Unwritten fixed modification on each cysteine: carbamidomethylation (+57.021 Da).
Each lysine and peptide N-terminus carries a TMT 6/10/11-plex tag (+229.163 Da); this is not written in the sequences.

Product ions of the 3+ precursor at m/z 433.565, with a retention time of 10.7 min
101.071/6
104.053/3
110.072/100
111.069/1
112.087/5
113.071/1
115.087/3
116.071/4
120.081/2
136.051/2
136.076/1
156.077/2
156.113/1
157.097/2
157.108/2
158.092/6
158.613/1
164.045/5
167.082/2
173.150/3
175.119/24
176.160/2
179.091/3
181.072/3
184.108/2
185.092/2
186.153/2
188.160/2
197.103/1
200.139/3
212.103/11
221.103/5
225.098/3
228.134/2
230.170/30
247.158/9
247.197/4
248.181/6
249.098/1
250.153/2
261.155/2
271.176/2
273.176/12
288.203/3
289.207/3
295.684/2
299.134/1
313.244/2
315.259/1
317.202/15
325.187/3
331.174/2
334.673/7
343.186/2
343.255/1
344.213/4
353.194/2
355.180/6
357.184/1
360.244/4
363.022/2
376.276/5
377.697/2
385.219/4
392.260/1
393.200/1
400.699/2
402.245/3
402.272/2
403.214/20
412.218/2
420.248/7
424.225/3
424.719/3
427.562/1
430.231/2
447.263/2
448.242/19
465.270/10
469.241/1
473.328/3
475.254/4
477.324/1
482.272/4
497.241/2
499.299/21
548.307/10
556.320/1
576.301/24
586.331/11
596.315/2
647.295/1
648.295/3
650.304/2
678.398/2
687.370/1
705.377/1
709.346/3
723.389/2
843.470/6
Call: SMQHSPNLR (99%)
Calculated mass: 1297.6764 Da
Protein match: Nebulette (NEBL, O76041)
Protein positions: 949-957
Species: Homo sapiens
Neutral mass: 1297.673 Da
Ion assignments:
mz,ion
175.119,y1
288.203,y2
402.245,y3
499.299,y4
250.153,y4++
586.331,y5
723.389,y6
317.202,b1
448.242,b2
576.301,b3
357.184,b4++
400.699,b5++
157.108,y1-H2O
158.092,y1-NH3
271.176,y2-NH3
385.219,y3-NH3
482.272,y4-NH3
705.377,y6-H2O
353.194,y6-H2O++
430.231,b2-H2O
497.241,b7-H2O++
289.207,a1
420.248,a2
548.307,a3
427.562,parent-H2O+++
157.097,int SP-CO
167.082,int SP-H2O
184.108,int PN-CO
185.092,int SP
197.103,int HS-CO
200.139,int NL-CO
212.103,int PN
225.098,int HS
228.134,int NL
299.134,int SPN
325.187,int PNL
412.218,int SPNL
101.071,imm. Q
104.053,imm. M
110.072,imm. H
112.087,imm. R-NH3
230.170,tag ion

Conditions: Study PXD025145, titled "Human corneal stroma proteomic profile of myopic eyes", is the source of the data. The sample comes from Homo sapiens. The sample: run type: fraction series; material: corneal stroma tissue (surgical lenticule); clinical group: myopia; tmt channels: low myopia (3 pools) and high myopia (3 pools); fraction: fraction 8. Protease for the digest: trypsin. Instrument: Q Exactive; fragmentation: HCD.